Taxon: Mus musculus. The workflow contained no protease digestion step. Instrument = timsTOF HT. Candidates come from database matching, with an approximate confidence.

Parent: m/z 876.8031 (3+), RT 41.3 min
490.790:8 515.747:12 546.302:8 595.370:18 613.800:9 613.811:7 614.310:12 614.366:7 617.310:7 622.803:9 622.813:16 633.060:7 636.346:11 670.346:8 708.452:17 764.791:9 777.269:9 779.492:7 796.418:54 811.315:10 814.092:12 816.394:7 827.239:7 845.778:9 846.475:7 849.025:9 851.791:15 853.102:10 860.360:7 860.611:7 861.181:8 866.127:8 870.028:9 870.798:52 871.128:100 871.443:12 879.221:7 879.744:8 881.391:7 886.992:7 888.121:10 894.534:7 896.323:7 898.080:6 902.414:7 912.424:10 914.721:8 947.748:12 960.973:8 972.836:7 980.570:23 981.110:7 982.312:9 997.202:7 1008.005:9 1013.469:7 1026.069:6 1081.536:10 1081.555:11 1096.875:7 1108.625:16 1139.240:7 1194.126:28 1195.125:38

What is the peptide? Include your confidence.
#1 QLPKFEDGDLTLYQSNAILRHLG (99%)

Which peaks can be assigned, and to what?
490.790 -> y9++ | 515.747 -> b9++ | 546.302 -> y10-NH3++ | 595.370 -> y5+ | 613.811 -> b11-H2O++ | 614.366 -> b5+ | 622.813 -> b11++ | 636.346 -> y11++ | 670.346 -> b12-H2O++ | 708.452 -> y6+ | 779.492 -> y7+ | 796.418 -> y21+++ | 816.394 -> b14-NH3++ | 870.798 -> p-H2O+++ | 871.128 -> p-NH3+++ | 960.973 -> b17++ | 980.570 -> y9+ | 1008.005 -> y18++ | 1013.469 -> b9-NH3+ | 1081.555 -> y19++ | 1108.625 -> y10+ | 1194.126 -> y21++